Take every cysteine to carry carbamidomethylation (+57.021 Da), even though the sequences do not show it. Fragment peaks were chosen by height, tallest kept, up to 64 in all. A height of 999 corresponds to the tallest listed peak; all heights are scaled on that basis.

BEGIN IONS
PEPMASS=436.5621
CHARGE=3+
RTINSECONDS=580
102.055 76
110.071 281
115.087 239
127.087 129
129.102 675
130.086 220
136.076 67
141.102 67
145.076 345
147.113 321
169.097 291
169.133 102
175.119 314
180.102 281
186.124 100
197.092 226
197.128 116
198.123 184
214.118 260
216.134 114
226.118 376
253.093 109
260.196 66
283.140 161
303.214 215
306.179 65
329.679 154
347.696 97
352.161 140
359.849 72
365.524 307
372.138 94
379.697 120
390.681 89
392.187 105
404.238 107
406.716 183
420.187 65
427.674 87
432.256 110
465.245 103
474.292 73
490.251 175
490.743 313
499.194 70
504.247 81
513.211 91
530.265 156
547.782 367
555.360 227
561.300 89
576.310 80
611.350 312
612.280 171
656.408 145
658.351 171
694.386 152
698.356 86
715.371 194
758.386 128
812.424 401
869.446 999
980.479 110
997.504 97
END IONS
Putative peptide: VNPQGPGPEEKR - near certain
Modified residues: none
Precursor mass error: +1.2 ppm
Taxon: Homo sapiens
Ions assigned:
102.055,Imm-E
175.119,y1
186.124,a2
197.092,b2-NH3
214.118,b2
283.140,internal-PQG
303.214,y2
329.679,y5²⁺
365.524,y10³⁺
406.716,y7²⁺
432.256,y3
490.251,y9-H2O²⁺
490.743,y9-NH3²⁺
547.782,y10²⁺
561.300,y4
658.351,y5
715.371,y6
812.424,y7
869.446,y8
980.479,y9-NH3
997.504,y9

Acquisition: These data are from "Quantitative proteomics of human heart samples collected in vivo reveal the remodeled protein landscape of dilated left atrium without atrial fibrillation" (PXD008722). Sample organism: Homo sapiens. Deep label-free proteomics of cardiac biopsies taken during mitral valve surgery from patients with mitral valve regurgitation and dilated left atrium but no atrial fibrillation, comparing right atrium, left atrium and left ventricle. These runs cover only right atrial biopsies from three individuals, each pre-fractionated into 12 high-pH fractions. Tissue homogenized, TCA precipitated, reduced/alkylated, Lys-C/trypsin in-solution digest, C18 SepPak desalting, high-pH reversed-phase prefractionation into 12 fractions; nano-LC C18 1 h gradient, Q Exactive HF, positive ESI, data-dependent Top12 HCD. Sample conditions: material: right atrium biopsy; clinical group: mitral valve regurgitation; fraction: 2. enzyme=trypsin. Dissociation method: HCD.